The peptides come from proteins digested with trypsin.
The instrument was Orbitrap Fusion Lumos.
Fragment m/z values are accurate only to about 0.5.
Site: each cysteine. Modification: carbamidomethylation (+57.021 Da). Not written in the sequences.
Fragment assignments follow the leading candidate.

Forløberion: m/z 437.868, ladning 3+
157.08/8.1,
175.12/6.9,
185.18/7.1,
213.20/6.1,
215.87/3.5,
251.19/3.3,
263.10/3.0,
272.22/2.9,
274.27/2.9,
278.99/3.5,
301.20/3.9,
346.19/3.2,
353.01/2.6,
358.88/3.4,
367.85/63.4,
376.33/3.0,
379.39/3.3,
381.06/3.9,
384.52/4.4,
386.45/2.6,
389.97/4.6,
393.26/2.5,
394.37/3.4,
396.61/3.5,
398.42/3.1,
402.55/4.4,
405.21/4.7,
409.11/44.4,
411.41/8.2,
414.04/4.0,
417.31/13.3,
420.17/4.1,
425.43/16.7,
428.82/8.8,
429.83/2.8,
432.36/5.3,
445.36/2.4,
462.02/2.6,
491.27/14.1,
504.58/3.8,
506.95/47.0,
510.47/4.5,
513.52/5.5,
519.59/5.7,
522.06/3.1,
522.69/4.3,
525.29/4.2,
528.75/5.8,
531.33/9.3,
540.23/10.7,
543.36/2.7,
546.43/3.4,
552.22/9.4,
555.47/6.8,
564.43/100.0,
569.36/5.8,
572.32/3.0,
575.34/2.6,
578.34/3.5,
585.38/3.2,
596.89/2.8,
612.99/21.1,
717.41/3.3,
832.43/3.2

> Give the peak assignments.
175.12: y1 | 491.27: y5 | 367.85: y7^2 | 425.43: y8^2 | 506.95: y9^2 | 564.43: y10^2 | 612.99: y11^2 | 409.11: y11^3 | 185.18: b2 | 578.34: b5 | 411.41: b7^2 | 157.08: a2 or y1-18

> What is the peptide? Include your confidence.
  SPDYDSRTSGAR - 0.99